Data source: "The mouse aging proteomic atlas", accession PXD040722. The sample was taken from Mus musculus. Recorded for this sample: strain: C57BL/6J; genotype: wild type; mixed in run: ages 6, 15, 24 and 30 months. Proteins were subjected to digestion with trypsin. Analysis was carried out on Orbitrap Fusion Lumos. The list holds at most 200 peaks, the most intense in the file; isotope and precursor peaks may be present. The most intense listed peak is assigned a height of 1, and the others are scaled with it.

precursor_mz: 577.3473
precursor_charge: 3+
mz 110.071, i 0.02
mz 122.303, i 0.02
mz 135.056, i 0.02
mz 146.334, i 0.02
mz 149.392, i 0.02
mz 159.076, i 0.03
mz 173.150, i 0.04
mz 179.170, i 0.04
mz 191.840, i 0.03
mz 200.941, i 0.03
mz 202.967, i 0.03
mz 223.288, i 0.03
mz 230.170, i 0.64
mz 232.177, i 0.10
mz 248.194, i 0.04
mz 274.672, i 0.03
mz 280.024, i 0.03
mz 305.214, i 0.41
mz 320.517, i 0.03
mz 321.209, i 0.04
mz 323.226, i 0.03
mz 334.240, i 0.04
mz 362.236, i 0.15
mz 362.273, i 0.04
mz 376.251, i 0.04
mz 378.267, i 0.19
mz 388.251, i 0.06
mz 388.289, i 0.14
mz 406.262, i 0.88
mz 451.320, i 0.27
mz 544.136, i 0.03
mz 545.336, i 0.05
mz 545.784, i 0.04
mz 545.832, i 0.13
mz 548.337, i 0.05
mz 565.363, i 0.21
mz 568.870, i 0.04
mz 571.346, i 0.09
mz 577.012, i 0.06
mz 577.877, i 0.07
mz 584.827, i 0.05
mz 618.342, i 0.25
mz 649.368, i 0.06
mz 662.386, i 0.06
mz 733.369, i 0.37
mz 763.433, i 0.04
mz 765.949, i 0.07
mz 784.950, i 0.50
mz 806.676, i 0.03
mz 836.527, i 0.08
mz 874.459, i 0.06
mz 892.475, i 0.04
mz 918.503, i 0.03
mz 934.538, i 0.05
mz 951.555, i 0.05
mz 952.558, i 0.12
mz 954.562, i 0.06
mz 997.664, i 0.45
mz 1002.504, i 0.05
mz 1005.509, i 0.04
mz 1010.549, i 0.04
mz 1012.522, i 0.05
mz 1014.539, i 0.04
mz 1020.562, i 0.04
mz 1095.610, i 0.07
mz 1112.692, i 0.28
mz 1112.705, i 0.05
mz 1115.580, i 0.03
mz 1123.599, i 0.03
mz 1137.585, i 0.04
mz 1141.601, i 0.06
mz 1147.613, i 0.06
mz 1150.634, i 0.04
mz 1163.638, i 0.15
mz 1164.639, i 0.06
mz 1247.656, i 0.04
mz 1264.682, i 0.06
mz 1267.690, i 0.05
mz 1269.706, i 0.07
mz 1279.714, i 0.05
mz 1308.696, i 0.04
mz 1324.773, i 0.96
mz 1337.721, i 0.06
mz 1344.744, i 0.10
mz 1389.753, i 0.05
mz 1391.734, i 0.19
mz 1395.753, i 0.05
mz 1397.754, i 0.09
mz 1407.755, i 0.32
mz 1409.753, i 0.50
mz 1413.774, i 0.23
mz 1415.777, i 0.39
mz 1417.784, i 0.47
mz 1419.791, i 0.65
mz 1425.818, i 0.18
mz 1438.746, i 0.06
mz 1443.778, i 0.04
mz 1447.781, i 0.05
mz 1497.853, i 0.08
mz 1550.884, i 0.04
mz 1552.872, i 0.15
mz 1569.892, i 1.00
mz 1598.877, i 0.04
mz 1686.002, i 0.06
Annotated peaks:
451.32,y1 +K[TMTpro]
565.36,y2 +N
997.66,y3 +K[TMTpro]
1112.69,y4 +D
1324.77,y6 +PD
406.26,b1 +[TMTpro]-T
618.34,b3 +PD
733.37,b4 +D
1279.71,b6 +K[TMTpro]N
548.34,y2-NH3
274.67,y2-NH3++
378.27,a1
571.35,precursor-H2O+++
874.46,int PDDK[TMTpro]N
305.21,intact tag
Rank 1: [TMTpro]-TPDDK[TMTpro]NK[TMTpro]
Chance of being right: 0.95
Chemical formula: C57[13C]21H131N13[15N]6O23 | Monoisotopic mass: 1729.0192 Da | Intensity explained: 33% | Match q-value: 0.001 | Source protein: SH3 and cysteine-rich domain-containing protein 3 (Stac3, Q8BZ71) | Location: 232-238 | Protein's organism: Mus musculus | Observed mass: 1729.020 Da | Residues the ladder does not order: P2-D3